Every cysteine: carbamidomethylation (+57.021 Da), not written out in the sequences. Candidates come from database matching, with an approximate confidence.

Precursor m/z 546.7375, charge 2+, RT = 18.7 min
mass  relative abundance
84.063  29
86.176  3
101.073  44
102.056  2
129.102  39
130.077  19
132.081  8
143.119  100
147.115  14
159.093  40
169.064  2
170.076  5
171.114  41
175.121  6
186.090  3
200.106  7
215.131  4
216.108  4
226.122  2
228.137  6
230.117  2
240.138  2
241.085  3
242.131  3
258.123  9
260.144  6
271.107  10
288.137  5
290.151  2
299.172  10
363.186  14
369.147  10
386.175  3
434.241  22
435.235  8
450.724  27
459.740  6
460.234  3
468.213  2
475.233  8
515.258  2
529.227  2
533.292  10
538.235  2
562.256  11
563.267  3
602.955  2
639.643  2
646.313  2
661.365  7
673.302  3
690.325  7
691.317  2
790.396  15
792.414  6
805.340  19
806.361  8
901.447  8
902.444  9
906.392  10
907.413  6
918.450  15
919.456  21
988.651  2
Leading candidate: WTDQSGQDR
Posterior probability: 99%
Mods: none
Theoretical neutral mass: 1091.4632 Da
Precursor mass error: -2.5 ppm
Share of listed intensity explained: 23%
Backbone bonds with an ion: 7 of 8
Source protein: Single-stranded DNA-binding protein (ssb, P0AGE2)
Position in protein: 89-97
Taxon: Escherichia coli
Fragment assignments: Imm-Q 101.073; Imm-W 159.093; y1 175.121; a2 260.144; b2 288.137; y2 290.151; y4 475.233; precursor-NH3++ 538.235; y5 562.256; y6-NH3 673.302; y6 690.325; y7 805.340; y8 906.392

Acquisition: Taxon: Escherichia coli. Cells lysed by homogenizer and sonication; aggregate pellet washed with Triton X-100/deoxycholate, solubilized in 8 M urea, reduced, alkylated, trypsin digested, C18 cleaned; nano-LC C18 reverse phase, Q Exactive HF positive mode DDA top 10. Sample details: material: cells; extract: insoluble protein aggregates (detergent-washed pellet). Peptides were produced with trypsin as the protease. The mass spectrometer was Q Exactive HF.